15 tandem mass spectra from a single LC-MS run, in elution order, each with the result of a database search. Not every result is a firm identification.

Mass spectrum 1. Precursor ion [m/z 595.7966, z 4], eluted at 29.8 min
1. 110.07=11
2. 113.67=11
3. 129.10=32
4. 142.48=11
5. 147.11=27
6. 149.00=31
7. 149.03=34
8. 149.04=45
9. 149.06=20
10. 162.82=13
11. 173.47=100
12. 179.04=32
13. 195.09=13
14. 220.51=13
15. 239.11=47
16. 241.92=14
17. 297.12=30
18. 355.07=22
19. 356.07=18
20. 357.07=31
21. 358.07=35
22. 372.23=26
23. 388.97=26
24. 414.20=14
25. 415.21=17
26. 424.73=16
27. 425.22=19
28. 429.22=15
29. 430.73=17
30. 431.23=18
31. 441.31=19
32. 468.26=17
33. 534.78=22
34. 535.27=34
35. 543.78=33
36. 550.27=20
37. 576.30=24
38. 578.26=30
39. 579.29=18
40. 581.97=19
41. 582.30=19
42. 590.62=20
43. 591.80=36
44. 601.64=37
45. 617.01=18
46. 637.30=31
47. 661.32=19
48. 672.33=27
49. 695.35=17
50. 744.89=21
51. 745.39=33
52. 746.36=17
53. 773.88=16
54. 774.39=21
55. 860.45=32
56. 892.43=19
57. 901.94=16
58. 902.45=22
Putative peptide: none found

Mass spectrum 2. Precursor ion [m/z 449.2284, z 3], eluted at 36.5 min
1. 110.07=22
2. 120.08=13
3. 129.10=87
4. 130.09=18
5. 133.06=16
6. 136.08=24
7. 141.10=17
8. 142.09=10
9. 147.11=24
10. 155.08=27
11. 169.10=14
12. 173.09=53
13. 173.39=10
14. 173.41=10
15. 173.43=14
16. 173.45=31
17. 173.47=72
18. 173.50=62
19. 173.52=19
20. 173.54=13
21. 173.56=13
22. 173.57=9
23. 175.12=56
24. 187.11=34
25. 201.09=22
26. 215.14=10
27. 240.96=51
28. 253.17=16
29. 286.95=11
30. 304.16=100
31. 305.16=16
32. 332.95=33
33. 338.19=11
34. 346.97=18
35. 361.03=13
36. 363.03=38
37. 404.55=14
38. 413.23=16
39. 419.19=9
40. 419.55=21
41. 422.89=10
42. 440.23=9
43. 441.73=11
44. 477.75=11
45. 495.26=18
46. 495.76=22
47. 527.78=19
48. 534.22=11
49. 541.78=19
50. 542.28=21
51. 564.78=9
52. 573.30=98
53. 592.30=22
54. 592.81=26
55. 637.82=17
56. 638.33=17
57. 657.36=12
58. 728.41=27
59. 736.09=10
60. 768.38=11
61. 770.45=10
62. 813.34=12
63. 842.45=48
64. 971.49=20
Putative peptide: AEGVK[Carboxymethyl]IRDDER [favoured, 70%]
Assignments: a2 (173.09), y1 (175.12), b2 (201.09), y2 (304.16), y3 (419.19), y7++ (495.26), y7++ M+1 (495.76), y4 (534.22), y9-NH3++ (564.78), y9++ (573.30), y10++ (637.82), y10++ M+1 (638.33), y7-H2O (971.49)

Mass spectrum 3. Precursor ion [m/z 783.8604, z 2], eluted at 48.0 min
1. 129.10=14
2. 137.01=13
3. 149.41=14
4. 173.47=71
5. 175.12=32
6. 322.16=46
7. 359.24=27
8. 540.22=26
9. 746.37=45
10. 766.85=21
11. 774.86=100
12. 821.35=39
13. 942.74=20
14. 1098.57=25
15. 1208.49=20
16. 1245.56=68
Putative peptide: [Formyl]-HRPSEADEEELAR [outside chance, 35%]
Assignments: y1 (175.12), b2 (322.16), y3 (359.24), b9++ (540.22), y6 (746.37), p-H2O++ (774.86), b7 (821.35), b10 (1208.49), y11 (1245.56)

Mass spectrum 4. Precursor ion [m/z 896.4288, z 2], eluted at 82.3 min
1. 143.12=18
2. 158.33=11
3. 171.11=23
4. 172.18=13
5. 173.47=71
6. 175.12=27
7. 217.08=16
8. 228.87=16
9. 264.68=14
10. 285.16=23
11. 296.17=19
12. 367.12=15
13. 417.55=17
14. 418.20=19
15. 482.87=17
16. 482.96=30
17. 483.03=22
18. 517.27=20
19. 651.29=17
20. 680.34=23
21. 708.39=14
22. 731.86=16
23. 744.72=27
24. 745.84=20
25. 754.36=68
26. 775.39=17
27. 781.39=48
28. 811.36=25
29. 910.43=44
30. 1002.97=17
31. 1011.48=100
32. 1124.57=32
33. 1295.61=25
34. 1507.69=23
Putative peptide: VANPS[Formyl]GNLTETYVQDR [probable, 85%]
Molecular formula: C75H118N22O29
Calculated monoisotopic mass: 1790.8435 Da
Share of listed intensity explained: 59%
Cleavages seen: 11 of 15
Order not fixed by the main ion series: V1-A2, P4-S5, G6-N7, Q14-D15
Assignments: a2 (143.12), b2 (171.11), y1 (175.12), b3 (285.16), y3 (418.20), y4 (517.27), y5 (680.34), y13-NH3++ (745.84), y13++ (754.36), b8 (781.39), y14++ (811.36), y7 (910.43), b10 (1011.48), y9 (1124.57), y11 (1295.61), y13 (1507.69)

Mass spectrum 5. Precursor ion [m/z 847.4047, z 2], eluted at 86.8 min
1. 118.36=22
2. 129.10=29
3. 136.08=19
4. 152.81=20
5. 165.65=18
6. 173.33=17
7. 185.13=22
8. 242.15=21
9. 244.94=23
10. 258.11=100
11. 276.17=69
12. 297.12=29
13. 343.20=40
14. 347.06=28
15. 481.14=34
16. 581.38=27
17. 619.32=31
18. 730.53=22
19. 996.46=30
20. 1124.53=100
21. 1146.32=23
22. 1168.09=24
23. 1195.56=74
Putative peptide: ADALQAGASQFETS[Formyl]AAK [outside chance, 15%]; alternatively ADALQAGAS[Formyl]QFETSAAK [outside chance, 15%]; alternatively ADALQAGASQFET[Formyl]SAAK [outside chance, 5%]
Assignments, taking the likeliest candidate: y1-H2O (129.10), b3 (258.11), y9 (996.46), y11 (1124.53), y12 (1195.56)

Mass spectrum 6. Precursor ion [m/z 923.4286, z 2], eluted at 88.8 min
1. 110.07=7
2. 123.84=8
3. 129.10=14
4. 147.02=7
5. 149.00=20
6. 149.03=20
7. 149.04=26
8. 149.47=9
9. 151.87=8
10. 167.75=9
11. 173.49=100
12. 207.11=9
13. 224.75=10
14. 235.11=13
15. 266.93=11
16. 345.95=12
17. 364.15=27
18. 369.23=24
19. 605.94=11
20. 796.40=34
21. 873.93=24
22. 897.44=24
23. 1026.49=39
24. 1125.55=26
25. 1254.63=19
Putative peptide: SFEVEEVETPNS[Formyl]TPPR [outside chance, 25%]; alternatively SFEVEEVETPNST[Formyl]PPR [outside chance, 10%]
Assignments, taking the likeliest candidate: a2 (207.11), b2 (235.11), b3 (364.15), y3 (369.23), y7 (796.40), y8 (897.44), y9 (1026.49), y10 (1125.55)

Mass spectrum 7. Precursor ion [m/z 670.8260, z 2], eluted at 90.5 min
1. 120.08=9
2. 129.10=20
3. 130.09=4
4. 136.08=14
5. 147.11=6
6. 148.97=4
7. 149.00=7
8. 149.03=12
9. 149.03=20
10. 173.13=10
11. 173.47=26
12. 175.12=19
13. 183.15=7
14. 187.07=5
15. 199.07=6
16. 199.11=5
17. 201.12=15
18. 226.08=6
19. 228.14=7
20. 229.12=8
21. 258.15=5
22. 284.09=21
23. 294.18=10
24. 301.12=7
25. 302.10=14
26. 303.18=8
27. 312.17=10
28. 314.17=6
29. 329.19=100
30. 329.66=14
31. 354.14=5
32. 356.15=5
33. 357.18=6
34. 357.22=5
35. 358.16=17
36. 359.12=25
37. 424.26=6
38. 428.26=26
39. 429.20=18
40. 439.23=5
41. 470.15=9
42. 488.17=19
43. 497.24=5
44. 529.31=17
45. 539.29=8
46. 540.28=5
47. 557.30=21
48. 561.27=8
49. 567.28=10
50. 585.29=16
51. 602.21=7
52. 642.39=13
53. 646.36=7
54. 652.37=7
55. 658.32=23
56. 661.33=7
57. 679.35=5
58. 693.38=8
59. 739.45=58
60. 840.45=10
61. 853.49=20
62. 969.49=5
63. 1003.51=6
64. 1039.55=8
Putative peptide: [Formyl]-GSEGENPLTVPGR [probable, 85%]
Molecular formula: C55H89N17O22
Calculated monoisotopic mass: 1339.6368 Da
Share of listed intensity explained: 49%
Cleavages seen: 9 of 12
Order not fixed by the main ion series: G1-E3, P11-G12
Assignments: int. TV-CO (173.13), y1 (175.12), int. EG (187.07), int. TV (201.12), b3-H2O (284.09), int. GEN (301.12), b3 (302.10), y3-NH3 (312.17), y3 (329.19), b4 (359.12), y4 (428.26), b5-H2O (470.15), b5 (488.17), y5 (529.31), b6 (602.21), y6 (642.39), y7 (739.45), y8 (853.49), y10 (1039.55)

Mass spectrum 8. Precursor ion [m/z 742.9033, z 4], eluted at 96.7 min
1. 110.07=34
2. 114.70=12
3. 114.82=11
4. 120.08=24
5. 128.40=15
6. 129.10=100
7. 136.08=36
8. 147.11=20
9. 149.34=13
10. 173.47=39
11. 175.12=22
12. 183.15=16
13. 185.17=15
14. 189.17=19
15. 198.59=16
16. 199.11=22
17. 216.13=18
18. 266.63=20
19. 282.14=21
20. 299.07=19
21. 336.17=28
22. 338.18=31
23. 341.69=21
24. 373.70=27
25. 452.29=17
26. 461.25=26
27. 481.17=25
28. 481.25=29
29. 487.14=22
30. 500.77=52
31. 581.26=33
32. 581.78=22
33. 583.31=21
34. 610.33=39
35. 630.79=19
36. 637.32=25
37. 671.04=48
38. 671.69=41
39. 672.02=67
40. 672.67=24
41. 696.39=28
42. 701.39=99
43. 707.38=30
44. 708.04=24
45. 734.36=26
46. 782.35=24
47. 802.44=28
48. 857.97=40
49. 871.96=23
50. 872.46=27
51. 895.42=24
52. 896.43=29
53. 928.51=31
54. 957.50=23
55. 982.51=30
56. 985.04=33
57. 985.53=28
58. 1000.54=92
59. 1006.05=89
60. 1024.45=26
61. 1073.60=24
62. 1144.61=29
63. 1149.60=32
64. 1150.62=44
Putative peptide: KPLPDHVSIVEPK[Carboxymethyl]DEILPTTPISEQK [outside chance, 15%]; alternatively K[Carboxymethyl]PLPDHVSIVEPKDEILPTTPISEQK [outside chance, 15%]
Assignments, taking the likeliest candidate: imm(H) (110.07), y1-H2O (129.10), y1 (147.11), y9++ (500.77), y6 (701.39), y7 (802.44), b15++ (871.96), b15++ M+1 (872.46), b16++ (928.51), y17-H2O++ (982.51), b17++ (985.04), y9 (1000.54)

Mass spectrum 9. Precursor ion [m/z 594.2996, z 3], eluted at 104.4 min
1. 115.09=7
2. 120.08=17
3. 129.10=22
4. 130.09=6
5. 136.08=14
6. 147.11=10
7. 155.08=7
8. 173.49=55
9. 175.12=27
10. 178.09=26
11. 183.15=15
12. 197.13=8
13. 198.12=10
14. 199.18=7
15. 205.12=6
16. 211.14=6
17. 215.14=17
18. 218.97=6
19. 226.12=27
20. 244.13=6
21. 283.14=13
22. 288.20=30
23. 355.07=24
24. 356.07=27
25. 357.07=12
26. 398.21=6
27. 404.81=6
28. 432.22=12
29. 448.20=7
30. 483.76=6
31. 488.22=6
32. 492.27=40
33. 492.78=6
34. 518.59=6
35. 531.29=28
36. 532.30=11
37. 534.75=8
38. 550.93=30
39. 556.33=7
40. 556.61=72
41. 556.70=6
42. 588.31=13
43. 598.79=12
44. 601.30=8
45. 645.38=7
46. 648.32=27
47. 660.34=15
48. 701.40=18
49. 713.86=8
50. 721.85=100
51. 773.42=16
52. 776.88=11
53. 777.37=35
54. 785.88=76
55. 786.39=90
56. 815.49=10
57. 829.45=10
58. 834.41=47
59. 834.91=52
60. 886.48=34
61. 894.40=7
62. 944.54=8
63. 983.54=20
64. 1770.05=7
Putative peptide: LPQFVQSADLEVQER with a sodium ion in place of a proton (+21.982 Da); the site is not settled [probable, 90%]
Assignments: imm(F) (120.08), y1 (175.12), a2 (183.15), b2 (211.14), y3 (432.22), y4 (531.29), y9++ (534.75), y14+++ (556.61), y10++ (598.79), y11++ (648.32), y5 (660.34), y12++ (721.85), y6 (773.42), y13-H2O++ (776.88), y13-NH3++ (777.37), y13++ (785.88), y13++ M+1 (786.39), y14++ (834.41), y14++ M+1 (834.91)

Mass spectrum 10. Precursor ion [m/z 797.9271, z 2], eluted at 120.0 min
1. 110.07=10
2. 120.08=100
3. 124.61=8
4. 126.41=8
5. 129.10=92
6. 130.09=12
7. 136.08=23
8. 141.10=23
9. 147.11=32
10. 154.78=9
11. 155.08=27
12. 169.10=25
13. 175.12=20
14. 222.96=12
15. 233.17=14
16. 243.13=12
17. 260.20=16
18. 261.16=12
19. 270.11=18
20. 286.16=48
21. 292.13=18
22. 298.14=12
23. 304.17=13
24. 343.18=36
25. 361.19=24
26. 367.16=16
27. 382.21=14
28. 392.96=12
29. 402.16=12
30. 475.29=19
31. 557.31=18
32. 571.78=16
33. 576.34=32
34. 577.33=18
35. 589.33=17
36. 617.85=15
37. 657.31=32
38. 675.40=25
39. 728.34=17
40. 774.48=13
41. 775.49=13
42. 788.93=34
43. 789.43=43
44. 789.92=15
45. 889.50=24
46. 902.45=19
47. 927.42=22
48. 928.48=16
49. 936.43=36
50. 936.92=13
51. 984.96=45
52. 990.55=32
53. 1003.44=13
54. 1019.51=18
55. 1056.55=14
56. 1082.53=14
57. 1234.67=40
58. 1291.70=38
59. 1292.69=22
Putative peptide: [Formyl]-FKGPFTDVVTTNLK [probable, 85%]
Molecular formula: C74H115N17O22
Calculated monoisotopic mass: 1593.8403 Da
Share of listed intensity explained: 55%
Cleavages seen: 10 of 13
Order not fixed by the main ion series: F1-K2, P4-F5, T11-N12
Assignments: imm(F) (120.08), y1-H2O (129.10), y1-NH3 (130.09), y1 (147.11), int. GP (155.08), y2 (260.20), b2-H2O (286.16), b2 (304.17), b3-H2O (343.18), b3 (361.19), y4 (475.29), y5 (576.34), y11++ (617.85), y6 (675.40), y7 (774.48), p-H2O++ (788.93), p-NH3++ (789.43), y8 (889.50), b8-H2O (902.45), y9 (990.55), b9 (1019.51), y11 (1234.67), y12 (1291.70)

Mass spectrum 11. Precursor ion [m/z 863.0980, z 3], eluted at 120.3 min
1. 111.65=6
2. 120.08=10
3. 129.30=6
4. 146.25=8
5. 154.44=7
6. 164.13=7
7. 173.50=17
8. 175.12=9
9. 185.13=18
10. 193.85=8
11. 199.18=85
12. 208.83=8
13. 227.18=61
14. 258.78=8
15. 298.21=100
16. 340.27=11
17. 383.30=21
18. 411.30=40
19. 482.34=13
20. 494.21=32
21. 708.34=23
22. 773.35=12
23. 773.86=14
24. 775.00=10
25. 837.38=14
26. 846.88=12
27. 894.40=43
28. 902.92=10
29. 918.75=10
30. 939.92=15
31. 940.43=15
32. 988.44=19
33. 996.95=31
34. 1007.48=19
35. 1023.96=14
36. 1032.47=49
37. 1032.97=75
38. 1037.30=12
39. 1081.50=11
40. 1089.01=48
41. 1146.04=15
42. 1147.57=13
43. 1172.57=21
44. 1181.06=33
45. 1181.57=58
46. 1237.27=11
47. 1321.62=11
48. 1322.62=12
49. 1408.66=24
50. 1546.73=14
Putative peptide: LIALLANGEFHSGEQLGETLGM[Oxidation]S[Formyl]R [probable, 85%]
Molecular formula: C111H179N31O38S
Calculated monoisotopic mass: 2586.2748 Da
Share of listed intensity explained: 80%
Cleavages seen: 16 of 23
Order not fixed by the main ion series: G8-E9, G13-Q15, T19-L20, G21-S23
Assignments: imm(F) (120.08), y1 (175.12), int. IA (185.13), a2 (199.18), b2 (227.18), b3 (298.21), a4 (383.30), b4 (411.30), y4 (494.21), y6 (708.34), y14++ (773.35), y7 (837.38), y15++ (846.88), y8 (894.40), y17++ (939.92), y18-NH3++ (988.44), y18++ (996.95), y9 (1007.48), y19-NH3++ (1023.96), y19++ (1032.47), y19++ M+1 (1032.97), y20++ (1089.01), y22-NH3++ (1172.57), y22++ (1181.06), y22++ M+1 (1181.57), y12 (1321.62), y12 M+1 (1322.62), y13 (1408.66)

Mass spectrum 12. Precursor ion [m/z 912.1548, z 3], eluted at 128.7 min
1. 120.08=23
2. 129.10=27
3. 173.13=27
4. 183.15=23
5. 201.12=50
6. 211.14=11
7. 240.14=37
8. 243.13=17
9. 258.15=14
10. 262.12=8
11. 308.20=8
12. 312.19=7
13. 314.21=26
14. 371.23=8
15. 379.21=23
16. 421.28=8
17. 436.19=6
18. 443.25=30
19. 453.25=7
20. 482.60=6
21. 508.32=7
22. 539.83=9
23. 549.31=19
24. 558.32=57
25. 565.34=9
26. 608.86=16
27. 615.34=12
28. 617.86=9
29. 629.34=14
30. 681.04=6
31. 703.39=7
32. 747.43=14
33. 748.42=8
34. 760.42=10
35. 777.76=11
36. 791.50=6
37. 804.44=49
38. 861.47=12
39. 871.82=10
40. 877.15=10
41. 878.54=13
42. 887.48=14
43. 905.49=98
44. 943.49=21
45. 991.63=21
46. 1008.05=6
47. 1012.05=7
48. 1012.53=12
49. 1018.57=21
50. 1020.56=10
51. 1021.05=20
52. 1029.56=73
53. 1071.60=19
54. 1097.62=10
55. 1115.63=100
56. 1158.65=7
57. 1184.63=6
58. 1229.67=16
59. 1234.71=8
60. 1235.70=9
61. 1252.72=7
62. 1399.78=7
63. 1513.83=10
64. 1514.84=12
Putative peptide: unassigned

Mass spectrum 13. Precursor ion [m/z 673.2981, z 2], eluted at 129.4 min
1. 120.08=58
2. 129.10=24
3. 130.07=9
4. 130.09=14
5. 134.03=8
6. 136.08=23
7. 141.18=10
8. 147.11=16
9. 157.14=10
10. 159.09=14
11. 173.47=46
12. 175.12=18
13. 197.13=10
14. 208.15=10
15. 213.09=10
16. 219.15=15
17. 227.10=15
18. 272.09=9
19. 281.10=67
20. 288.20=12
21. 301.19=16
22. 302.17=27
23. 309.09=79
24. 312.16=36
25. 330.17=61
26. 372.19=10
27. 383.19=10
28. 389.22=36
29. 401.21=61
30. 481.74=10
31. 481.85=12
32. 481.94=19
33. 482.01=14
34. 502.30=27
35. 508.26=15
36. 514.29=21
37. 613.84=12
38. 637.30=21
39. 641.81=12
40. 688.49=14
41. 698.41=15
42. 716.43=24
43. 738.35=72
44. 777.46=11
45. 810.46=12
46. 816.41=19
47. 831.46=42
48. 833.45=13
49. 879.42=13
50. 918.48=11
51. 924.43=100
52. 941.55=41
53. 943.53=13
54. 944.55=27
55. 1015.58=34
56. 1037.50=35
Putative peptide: FC[Carboxymethyl]IWTES[Formyl]AFR [probable, 85%]
Molecular formula: C62H84N14O18S
Calculated monoisotopic mass: 1344.5809 Da
Share of listed intensity explained: 34%
Cleavages seen: 6 of 9
Order not fixed by the main ion series: F1-C2, S7-F9
Assignments: imm(F) (120.08), imm(W) (159.09), y1 (175.12), a2 (281.10), b2 (309.09), y4 (508.26), y5 (637.30), y6 (738.35), y7 (924.43), y8 (1037.50)

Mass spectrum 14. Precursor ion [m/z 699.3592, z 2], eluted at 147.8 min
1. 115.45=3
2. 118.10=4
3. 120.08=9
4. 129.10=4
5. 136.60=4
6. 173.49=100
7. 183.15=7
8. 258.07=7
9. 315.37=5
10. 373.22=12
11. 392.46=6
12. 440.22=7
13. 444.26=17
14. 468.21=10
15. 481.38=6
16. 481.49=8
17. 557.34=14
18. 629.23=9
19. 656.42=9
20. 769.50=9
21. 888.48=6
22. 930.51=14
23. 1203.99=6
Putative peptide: [Formyl]-GDGPIC[Carboxymethyl]LVLAPTR [probable, 85%]
Molecular formula: C60H100N16O20S
Calculated monoisotopic mass: 1396.7021 Da
Share of listed intensity explained: 39%
Cleavages seen: 7 of 12
Order not fixed by the main ion series: G1-G3, P4-I5, P11-R13
Assignments: b3 (258.07), y3 (373.22), a5 (440.22), y4 (444.26), b5 (468.21), y5 (557.34), b6 (629.23), y6 (656.42), y7 (769.50), y8 (930.51)

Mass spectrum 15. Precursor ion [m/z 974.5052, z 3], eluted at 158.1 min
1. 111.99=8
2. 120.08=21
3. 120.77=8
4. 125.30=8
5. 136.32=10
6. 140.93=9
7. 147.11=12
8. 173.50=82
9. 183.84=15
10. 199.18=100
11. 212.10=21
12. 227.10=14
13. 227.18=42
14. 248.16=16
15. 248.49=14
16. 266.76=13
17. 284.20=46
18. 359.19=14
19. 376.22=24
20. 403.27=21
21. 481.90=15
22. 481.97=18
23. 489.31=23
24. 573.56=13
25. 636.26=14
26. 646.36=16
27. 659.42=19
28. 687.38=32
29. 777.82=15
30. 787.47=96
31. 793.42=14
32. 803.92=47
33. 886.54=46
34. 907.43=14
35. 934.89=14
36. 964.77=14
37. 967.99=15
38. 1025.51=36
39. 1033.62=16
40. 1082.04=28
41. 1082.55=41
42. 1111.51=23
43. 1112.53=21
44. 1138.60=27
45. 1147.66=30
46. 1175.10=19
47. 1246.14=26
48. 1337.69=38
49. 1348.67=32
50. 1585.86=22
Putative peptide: LLGFGSALLDNVDPNPENFVGAGIIQTK and a sodium ion in place of a proton (+21.982 Da), position not fixed by the fragments [probable, 90%]
Assignments: imm(F) (120.08), y1 (147.11), a2 (199.18), int. PN (212.10), int. PE (227.10), b2 (227.18), y2 (248.16), b3 (284.20), y3-NH3 (359.19), y3 (376.22), y4 (489.31), b7 (646.36), y6 (659.42), y13++ (687.38), y8 (787.47), y9 (886.54), y18++ (967.99), y19++ (1025.51), y10 (1033.62), y20++ (1082.04), y21++ (1138.60), y11 (1147.66), y24++ (1246.14), b13 (1337.69)

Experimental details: The sample was taken from Homo sapiens. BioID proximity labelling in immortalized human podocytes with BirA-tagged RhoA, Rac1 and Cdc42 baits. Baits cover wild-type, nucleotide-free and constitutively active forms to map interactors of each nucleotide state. Sample details: material: immortalized podocytes, streptavidin pulldown; treatment: BioID bait Cdc42; genotype: wild type. The digesting enzyme was trypsin. Instrument for these spectra: Orbitrap Fusion.